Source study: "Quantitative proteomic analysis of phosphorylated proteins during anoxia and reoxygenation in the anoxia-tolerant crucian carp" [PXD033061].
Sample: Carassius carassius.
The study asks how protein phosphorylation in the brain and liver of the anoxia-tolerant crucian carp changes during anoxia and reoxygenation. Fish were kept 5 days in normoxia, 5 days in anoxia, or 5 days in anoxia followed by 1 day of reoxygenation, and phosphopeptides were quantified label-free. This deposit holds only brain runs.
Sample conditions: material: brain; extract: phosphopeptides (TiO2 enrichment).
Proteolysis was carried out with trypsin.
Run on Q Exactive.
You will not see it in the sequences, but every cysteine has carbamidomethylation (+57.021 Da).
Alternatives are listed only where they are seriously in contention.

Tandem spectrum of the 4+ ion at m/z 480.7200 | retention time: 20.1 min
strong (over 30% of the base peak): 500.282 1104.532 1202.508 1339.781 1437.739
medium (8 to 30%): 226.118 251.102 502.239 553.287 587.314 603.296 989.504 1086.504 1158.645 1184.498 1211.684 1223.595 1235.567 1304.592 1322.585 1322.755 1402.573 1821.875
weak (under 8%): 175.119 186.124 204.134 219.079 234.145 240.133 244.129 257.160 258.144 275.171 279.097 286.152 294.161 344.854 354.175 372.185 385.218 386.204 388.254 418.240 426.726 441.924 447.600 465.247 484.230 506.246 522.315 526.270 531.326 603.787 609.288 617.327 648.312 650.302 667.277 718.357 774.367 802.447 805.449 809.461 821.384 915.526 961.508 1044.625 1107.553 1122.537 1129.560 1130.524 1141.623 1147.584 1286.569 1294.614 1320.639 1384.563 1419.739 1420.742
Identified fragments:
275.171,y2
500.282,y4
587.314,y5
294.161,y5++
718.357,y6
1223.595,y10
1320.639,y11
286.152,b2
1202.508,b9
667.277,b10++
257.160,y2-H2O
258.144,y2-NH3
385.218,y3-H2O
386.204,y3-NH3
603.296,y10-H2O++
603.787,y10-NH3++
502.239,b4-H3PO4
426.726,b7-H3PO4++
989.504,b8-H3PO4
1104.532,b9-H3PO4
1184.498,b9-H2O
1235.567,b10-H3PO4
1402.573,b11-H2O
774.367,b13-H3PO4++
219.079,int(MS)
226.118,int(PQ)
354.175,int(PQQ)
506.246,int(PRHD)
First choice: ERFS(ph)PPRHDMSPQQK - 0.99
Modified residues: phosphorylation on S4 | Calculated mass: 1918.8509 Da | Precursor error: -0.0 ppm | Share of listed intensity explained: 51% | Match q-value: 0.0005 | Neutral mass: 1918.851 Da